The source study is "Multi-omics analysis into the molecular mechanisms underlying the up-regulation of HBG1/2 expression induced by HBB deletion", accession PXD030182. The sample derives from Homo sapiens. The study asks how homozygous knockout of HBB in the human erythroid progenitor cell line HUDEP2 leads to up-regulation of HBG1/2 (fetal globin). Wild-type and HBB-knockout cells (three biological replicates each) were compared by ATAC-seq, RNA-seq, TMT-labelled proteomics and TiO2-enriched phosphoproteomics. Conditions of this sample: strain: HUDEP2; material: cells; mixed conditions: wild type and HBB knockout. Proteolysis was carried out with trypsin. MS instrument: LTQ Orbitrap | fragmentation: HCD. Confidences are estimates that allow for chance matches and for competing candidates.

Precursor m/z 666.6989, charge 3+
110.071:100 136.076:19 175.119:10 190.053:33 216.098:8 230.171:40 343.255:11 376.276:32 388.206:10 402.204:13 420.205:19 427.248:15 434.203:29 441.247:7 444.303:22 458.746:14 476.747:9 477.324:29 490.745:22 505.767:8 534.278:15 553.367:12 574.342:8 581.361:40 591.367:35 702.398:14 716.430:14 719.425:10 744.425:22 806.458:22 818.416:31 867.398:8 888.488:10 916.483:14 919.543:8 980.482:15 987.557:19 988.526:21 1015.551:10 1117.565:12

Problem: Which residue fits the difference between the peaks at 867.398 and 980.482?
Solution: The step is 113.084; leucine or isoleucine (L/I) has residue mass 113.084 and matches it.

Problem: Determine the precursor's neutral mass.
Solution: 1997.075 Da = 3 × (m/z − 1.00728).

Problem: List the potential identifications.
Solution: (+42.01)-M(+15.99)MGHRPVLVLSQNTK(+229.16)
Assignment confidence: 0.95

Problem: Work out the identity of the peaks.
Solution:
  110.071 Imm-H
  190.053 b1
  216.098 internal SQ
  230.171 whole tag
  376.276 y1
  434.203 b7^2+
  477.324 y2
  490.745 b8^2+
  574.342 y3-NH3
  591.367 y3
  702.398 y4-NH3
  719.425 y4
  806.458 y5
  867.398 b7
  916.483 b8-CH4SO
  919.543 y6
  980.482 b8
  1015.551 b9-CH4SO
Probably mixed in: (+229.16)-LTHYHEGLPTTWGTR (3+, m/z 666.68): y1 175.119, b2 444.303, b3 581.361, b4 744.425, y7 818.416, y9 988.526, y10 1117.565